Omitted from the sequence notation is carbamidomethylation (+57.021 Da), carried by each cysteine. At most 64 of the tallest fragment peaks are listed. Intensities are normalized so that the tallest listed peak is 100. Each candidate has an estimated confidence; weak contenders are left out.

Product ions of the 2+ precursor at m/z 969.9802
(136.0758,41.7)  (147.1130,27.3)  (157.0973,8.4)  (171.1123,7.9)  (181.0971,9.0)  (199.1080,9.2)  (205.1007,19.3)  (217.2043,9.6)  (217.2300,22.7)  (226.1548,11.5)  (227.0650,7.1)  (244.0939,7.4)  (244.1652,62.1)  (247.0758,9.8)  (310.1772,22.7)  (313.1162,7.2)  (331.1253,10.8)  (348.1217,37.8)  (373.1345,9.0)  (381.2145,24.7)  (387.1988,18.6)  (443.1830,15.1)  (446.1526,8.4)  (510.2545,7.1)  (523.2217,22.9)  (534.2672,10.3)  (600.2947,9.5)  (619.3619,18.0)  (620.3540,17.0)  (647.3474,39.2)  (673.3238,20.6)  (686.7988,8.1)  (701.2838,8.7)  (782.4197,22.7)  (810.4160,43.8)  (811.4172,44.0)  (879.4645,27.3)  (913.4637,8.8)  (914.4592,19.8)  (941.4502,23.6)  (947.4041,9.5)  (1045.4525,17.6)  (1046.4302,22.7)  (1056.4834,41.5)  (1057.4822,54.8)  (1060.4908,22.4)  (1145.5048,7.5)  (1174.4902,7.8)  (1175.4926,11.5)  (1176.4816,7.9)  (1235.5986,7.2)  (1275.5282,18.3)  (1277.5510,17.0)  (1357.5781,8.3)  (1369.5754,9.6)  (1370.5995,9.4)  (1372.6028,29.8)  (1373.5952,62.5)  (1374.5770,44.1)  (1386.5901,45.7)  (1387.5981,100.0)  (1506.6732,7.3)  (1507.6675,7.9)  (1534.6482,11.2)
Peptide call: TMDIGGDKELPYFDLPK, 90%
Mods: none
Elemental formula: C88H135N19O28S
Bond coverage: 6 of 16
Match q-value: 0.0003
Organism: Streptococcus mutans
Neutral mass: 1937.946 Da
Residues the ladder does not order: T1-D3, I4-E9, Y12-L15
Peak labels: 136.0758 -> imm(Y) | 147.1130 -> y1 | 205.1007 -> a2 | 226.1548 -> y2-H2O | 244.1652 -> y2 | 348.1217 -> b3 | 523.2217 -> internal PYFD | 782.4197 -> y6 | 879.4645 -> y7 | 947.4041 -> b9 | 1060.4908 -> b10

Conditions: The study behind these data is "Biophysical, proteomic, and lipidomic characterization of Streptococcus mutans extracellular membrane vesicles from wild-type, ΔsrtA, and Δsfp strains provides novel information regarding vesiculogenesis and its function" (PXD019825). The sample was taken from Streptococcus mutans serotype C. The sample: material: cytoplasmic membrane; medium: Terleckyj defined medium; genotype: sfp deletion. Enzyme: trypsin. Data were collected on Q Exactive HF.